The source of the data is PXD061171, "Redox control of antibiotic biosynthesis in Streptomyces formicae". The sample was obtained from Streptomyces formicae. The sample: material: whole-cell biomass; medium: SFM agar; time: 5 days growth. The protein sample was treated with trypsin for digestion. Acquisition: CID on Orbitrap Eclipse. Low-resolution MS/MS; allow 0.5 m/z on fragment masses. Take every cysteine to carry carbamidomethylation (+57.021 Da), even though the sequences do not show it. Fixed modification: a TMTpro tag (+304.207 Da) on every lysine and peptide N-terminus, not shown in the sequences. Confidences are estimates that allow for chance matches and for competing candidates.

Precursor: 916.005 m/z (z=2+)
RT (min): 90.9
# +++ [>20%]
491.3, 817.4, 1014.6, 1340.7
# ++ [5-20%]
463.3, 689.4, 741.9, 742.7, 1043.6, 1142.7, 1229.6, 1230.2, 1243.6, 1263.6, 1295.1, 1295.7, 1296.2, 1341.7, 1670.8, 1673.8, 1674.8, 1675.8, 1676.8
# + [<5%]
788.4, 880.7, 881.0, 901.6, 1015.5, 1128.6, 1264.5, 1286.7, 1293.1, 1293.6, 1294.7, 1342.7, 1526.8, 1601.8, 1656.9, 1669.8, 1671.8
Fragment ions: 463.3: a1, 491.3: b1, 689.4: y7, 788.4: y8, 817.4: b4, 901.6: y9, 1014.6: y10, 1043.6: b6, 1142.7: b7, 1340.7: y13, 1341.7: y13 13C, 1656.9: b13
Proposed peptides:
1) WPNDLLVTVGGAER [99%]
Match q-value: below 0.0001
Species: Streptomyces formicae
Order not shown by the fragments: P2-D4, T8-E13